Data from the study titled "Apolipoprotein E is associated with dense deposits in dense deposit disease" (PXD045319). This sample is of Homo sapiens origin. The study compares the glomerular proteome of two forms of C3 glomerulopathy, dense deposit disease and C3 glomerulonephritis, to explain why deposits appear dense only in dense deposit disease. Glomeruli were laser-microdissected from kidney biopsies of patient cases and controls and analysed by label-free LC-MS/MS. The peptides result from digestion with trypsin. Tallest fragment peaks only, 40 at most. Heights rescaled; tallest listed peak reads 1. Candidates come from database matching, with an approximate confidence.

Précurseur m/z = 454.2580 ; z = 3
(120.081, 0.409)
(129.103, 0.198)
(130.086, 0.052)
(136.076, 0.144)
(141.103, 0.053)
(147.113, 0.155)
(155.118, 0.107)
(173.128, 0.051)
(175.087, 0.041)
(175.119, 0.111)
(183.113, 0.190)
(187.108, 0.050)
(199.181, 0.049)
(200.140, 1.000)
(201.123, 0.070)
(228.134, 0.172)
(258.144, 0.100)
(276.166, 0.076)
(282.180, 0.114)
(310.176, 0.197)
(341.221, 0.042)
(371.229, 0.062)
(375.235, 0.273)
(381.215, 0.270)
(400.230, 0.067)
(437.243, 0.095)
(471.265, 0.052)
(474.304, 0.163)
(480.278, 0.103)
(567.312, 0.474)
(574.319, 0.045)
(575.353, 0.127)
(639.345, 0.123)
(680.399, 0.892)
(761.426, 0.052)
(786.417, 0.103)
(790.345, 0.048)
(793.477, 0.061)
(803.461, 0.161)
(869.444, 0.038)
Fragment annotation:
  175.119 y1 +R
  276.166 y2 +T
  375.235 y3 +V
  474.304 y4 +V
  575.353 y5 +T
  639.345 b7
  786.417 b8 +F
  761.426 y7-18
  228.134 int. GLG
  120.081 F immonium
Leading candidate: KGPEGLGFTVVTR
Confidence in the match: 99%
Formula: C61H101N17O18; Theoretical neutral mass: 1359.7510 Da; Mass error: +0.8 ppm; Explained intensity: 24%; Bonds covered: 6 of 12; Species: Homo sapiens; Measured neutral mass: 1359.752 Da